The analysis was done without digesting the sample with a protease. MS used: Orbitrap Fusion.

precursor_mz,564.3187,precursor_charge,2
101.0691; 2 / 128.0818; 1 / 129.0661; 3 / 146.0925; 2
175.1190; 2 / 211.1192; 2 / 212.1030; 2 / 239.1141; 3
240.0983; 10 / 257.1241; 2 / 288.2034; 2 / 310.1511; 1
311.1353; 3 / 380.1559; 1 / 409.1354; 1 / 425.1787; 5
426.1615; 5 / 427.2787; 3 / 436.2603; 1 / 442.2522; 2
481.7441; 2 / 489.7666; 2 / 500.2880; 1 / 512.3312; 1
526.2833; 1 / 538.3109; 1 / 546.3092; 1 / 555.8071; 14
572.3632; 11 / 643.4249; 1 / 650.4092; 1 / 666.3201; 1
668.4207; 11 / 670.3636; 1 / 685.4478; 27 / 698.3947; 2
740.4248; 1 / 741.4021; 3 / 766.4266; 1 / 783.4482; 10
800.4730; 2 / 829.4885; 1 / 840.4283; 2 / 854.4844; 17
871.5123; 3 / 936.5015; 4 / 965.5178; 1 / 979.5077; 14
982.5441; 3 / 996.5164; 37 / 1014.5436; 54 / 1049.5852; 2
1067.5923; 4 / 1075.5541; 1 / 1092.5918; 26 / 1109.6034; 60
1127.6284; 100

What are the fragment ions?
288.2034 (y2 +RL), 572.3632 (y4 +QR), 685.4478 (y5 +L), 800.4730 (y6 +D), 871.5123 (y7 +A), 436.2603 (y7++), 500.2880 (y8++ +Q), 257.1241 (b2 +QQ), 840.4283 (b7), 427.2787 (y3-NH3), 668.4207 (y5-NH3), 783.4482 (y6-NH3), 854.4844 (y7-NH3), 982.5441 (y8-NH3), 239.1141 (b2-H2O), 240.0983 (b2-NH3), 310.1511 (b3-H2O), 311.1353 (b3-NH3), 425.1787 (b4-H2O), 426.1615 (b4-NH3), 666.3201 (b6-H2O), 979.5077 (b8-NH3), 489.7666 (b8-H2O++), 101.0691 (a1), 555.8071 (p-NH3++), 1127.6284 (p)

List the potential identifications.
* QQADLQRRL (prob. 99%)

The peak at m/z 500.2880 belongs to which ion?
Peak m/z 500.2880 -> y8++: the last 8 residues (QADLQRRL), charge 2+.

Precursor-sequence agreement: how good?
Taking 564.3176 as the calculated m/z, the error equals +1.9 ppm.

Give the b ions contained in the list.
b2 and b7.